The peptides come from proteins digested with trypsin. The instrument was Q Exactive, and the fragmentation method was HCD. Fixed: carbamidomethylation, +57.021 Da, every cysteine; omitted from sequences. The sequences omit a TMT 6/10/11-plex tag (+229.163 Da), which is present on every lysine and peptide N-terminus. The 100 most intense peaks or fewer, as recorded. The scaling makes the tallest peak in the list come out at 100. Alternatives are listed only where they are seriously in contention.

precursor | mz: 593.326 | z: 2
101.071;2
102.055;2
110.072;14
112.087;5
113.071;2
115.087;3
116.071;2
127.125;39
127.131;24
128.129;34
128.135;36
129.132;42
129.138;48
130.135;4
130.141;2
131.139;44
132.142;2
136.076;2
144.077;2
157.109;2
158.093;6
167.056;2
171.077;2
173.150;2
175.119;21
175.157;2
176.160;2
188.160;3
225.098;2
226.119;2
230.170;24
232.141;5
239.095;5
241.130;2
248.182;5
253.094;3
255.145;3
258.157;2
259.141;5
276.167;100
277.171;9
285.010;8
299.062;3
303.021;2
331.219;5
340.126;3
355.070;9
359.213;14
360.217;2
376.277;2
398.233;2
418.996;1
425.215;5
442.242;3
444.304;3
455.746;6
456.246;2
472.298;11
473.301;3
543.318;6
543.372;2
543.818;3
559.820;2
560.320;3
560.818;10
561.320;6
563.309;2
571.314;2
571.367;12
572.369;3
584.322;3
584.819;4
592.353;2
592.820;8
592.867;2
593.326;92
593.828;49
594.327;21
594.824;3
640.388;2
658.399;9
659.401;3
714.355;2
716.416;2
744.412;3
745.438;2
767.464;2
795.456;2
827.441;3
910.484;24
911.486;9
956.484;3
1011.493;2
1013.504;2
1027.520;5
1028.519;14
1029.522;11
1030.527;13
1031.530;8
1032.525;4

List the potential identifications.
EIVSHDTR
Confidence in the match: secure, 99%

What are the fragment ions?
- Imm-E, 102.055
- Imm-H, 110.072
- Imm-R-NH3, 112.087
- reporter ion, 127.125
- reporter ion, 127.131
- reporter ion, 128.129
- reporter ion, 128.135
- reporter ion, 129.132
- reporter ion, 129.138
- reporter ion, 130.135
- reporter ion, 130.141
- reporter ion, 131.139
- reporter ion 13C, 132.142
- y1-H2O, 157.109
- y1-NH3, 158.093
- y1, 175.119
- SH internal, 225.098
- intact tag, 230.170
- HD internal, 253.094
- y2-H2O, 258.157
- y2-NH3, 259.141
- y2, 276.167
- y2 13C, 277.171
- a1, 331.219
- SHD internal, 340.126
- b1, 359.213
- b1 13C, 360.217
- b5^2, 398.233
- a2, 444.304
- b6^2, 455.746
- b6^2 13C, 456.246
- b2, 472.298
- b2 13C, 473.301
- a3, 543.372
- b3, 571.367
- b3 13C, 572.369
- p-H2O^2, 584.322
- p-NH3^2, 584.819
- p^2, 593.326
- p^2 13C, 593.828
- p^2 13C2, 594.327
- p^2 13C3, 594.824
- b4-H2O, 640.388
- b4, 658.399
- b4 13C, 659.401
- y6, 714.355
- a5, 767.464
- b5, 795.456
- y7, 827.441
- b6, 910.484
- b6 13C, 911.486

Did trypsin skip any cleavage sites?
No missed cleavages.

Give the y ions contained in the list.
y1, y2, y6 and y7.